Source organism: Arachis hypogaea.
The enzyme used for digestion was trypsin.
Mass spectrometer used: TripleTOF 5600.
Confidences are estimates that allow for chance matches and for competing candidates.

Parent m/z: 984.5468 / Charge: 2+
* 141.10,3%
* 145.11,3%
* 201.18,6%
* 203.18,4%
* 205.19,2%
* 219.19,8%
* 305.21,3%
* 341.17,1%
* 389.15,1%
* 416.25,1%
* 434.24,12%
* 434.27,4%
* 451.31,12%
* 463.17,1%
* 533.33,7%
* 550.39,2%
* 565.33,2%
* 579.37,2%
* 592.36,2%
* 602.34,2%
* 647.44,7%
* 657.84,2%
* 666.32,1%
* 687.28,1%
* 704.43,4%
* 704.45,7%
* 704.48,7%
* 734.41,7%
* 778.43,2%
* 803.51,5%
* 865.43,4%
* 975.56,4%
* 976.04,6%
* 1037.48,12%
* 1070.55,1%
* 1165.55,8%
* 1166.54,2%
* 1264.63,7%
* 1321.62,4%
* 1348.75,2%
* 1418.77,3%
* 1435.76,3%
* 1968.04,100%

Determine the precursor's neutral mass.
Multiplying (m/z − 1.00728) by 2 gives a neutral mass of 1967.079 Da.

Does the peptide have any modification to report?
Affirmative: an iTRAQ 8-plex tag on the N-terminus and an iTRAQ 8-plex tag on K13.

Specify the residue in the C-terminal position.
Lysine, K.

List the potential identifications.
[iTRAQ8plex]-EVSNMGDQVGPVK[iTRAQ8plex]
Confidence in the match: confident
Alternative assignments: none close

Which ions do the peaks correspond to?
y1: 451.31
b2: 533.33
y2: 550.39
a3: 592.36
b3-H2O: 602.34
y3: 647.44
y4: 704.45
b4: 734.41
y5: 803.51
b5: 865.43
precursor-NH3++: 976.04
b7: 1037.48
b8: 1165.55
b9: 1264.63
b10: 1321.62
y11: 1435.76

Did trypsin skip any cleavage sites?
It has none.

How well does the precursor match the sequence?
Theory gives m/z 984.5376; the error is then +9.3 ppm.